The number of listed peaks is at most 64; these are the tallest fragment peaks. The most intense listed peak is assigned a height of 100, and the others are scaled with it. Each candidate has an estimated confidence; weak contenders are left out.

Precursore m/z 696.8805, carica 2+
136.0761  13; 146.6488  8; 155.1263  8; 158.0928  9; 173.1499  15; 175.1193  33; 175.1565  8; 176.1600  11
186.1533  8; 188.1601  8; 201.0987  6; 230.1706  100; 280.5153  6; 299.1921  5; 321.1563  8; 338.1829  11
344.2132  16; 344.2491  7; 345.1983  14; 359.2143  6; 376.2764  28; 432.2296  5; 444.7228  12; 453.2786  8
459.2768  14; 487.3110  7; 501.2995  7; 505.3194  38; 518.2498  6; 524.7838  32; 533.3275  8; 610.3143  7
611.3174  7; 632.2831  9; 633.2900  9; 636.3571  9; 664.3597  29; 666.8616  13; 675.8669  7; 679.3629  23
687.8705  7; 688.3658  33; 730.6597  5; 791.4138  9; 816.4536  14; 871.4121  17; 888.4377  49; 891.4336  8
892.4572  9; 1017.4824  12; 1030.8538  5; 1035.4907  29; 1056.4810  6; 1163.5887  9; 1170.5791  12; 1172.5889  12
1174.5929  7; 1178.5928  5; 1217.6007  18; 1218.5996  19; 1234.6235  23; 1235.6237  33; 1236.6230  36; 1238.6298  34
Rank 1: (tmt)-DRTGNDEK(tmt)
Match confidence: 0.95
PTMs: a TMT 6/10/11-plex tag on the N-terminus and a TMT 6/10/11-plex tag on K8; Chemical formula: C51[13C]8H99N15[15N]2O21; Calculated monoisotopic mass: 1391.7411 Da; Precursor mass error: +3.9 ppm; Intensity explained: 38%; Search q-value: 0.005; Protein match: Microtubule-associated protein tau (Mapt, P10637); Residues: 357-364; Measured neutral mass: 1391.746 Da; Order not fixed by the main ion series: G4-D6
Fragment assignments: 376.2764 = y1 +K(tmt); 505.3194 = y2 +E; 791.4138 = y5 +GND; 892.4572 = y6 +T; 524.7838 = y7(2+) +R; 345.1983 = b1 +(tmt)-D; 501.2995 = b2 +R; 888.4377 = b6; 444.7228 = b6(2+); 1017.4824 = b7 +E; 487.3110 = y2-H2O; 871.4121 = b6-NH3; 687.8705 = parent-H2O(2+); 688.3658 = parent-NH3(2+); 230.1706 = tag ion

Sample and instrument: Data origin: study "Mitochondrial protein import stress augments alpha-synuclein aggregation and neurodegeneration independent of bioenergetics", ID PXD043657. The sample originates from Mus musculus. The sample: material: spinal cord, Triton X-100 insoluble fraction; extract: 0.5% Triton X-100 insoluble fraction. The enzyme used for digestion was trypsin. Data acquired on Orbitrap Fusion Lumos.